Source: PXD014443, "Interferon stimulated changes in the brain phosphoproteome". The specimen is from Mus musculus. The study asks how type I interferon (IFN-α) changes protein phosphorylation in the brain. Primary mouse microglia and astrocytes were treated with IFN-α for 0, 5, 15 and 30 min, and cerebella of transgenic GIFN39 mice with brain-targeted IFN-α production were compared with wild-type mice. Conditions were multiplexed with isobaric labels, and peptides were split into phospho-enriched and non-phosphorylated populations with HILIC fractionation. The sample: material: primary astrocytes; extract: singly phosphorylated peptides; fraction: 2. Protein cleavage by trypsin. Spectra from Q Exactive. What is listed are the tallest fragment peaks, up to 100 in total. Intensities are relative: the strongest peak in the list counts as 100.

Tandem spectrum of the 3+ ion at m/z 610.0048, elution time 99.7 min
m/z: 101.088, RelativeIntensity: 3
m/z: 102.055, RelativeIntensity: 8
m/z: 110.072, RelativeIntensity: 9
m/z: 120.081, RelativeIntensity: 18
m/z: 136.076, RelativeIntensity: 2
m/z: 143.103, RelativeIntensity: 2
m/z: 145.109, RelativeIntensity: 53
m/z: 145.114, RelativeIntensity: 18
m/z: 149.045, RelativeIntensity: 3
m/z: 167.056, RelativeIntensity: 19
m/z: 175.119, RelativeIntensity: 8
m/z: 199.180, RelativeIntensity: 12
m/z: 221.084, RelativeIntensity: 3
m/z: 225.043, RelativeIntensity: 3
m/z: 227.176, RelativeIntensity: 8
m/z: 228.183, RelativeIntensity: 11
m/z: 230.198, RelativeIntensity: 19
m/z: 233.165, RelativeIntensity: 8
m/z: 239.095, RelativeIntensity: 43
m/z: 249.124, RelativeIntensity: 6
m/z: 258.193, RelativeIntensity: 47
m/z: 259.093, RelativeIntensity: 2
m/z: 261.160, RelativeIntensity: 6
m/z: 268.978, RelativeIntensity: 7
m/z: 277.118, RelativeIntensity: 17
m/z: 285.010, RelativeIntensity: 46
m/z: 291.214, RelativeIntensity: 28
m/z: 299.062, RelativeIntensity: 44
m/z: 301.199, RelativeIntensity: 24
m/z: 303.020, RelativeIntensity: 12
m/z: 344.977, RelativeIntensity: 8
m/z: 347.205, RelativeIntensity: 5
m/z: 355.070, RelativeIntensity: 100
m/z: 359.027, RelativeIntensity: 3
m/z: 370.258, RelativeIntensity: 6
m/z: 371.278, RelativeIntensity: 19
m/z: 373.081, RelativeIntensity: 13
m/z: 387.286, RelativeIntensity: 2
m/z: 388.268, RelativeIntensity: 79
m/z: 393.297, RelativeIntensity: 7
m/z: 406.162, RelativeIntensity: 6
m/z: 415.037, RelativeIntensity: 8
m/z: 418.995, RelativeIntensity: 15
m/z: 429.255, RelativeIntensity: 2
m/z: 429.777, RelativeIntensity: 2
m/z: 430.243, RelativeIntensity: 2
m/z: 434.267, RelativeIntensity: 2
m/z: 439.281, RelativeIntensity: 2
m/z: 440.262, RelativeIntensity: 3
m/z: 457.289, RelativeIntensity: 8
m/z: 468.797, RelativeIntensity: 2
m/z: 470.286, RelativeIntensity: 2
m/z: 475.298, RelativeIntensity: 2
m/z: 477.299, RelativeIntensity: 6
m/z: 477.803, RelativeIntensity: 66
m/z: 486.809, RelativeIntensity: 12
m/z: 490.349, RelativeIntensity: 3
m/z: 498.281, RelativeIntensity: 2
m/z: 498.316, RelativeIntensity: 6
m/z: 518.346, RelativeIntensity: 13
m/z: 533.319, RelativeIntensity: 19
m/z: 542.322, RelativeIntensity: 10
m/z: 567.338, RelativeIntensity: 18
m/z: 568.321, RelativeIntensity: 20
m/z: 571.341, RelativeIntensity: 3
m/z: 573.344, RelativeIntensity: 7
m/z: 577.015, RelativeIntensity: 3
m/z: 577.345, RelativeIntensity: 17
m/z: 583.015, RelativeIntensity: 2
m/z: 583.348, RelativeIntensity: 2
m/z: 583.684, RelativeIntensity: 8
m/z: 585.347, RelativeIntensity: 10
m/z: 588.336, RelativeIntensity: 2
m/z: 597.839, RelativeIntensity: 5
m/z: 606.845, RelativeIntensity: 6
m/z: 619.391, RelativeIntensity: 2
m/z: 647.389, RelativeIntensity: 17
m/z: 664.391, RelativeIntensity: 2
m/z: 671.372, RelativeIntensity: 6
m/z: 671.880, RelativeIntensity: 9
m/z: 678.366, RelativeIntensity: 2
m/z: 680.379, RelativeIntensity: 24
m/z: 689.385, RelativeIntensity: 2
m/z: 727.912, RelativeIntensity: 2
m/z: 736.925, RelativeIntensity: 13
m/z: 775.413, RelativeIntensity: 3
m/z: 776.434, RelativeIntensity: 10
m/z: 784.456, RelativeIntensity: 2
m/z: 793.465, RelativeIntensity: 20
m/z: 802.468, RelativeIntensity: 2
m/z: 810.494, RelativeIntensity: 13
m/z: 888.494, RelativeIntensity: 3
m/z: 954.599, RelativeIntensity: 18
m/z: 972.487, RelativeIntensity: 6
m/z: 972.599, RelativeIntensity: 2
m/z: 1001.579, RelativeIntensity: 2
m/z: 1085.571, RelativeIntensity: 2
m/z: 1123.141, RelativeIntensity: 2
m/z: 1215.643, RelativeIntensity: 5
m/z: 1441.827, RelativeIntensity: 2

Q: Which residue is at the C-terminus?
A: K = lysine.

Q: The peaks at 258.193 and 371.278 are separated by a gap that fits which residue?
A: A residue mass of 113.084, that of leucine or isoleucine (L/I), matches the observed gap of 113.085.

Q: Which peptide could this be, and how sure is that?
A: (itraq4)-LIFEEPK(itraq4)QS(ph)PK(itraq4) (high)

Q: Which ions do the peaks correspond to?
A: {"Imm-E": 102.055, "Imm-F": 120.081, "whole tag": 145.109, "a1": 230.198, "b1": 258.193, "y1": 291.214, "y2-H2O": 370.258, "b2": 371.278, "y2": 388.268, "int(FEE)": 406.162, "y3-H3PO4": 457.289, "y6-H3PO4^2": 477.803, "a3": 490.349, "int(PK(itraq4)Q)": 498.316, "b3": 518.346, "y7-H3PO4^2": 542.322, "b7^2": 573.344, "prec-H3PO4^3": 577.345, "y4-H3PO4": 585.347, "y8-H3PO4^2": 606.845, "a4": 619.391, "b4": 647.389, "b9-H3PO4^2": 671.880, "y9-H3PO4^2": 680.379, "y10-H3PO4^2": 736.925, "b5": 776.434, "y6-H3PO4": 954.599}

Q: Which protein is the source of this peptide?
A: E3 ubiquitin-protein ligase TRIM56 (Trim56, Q80VI1), residues 368 to 378.

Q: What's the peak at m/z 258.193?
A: The signal at m/z 258.193 corresponds to b1, namely the first residue (L), charge 1+.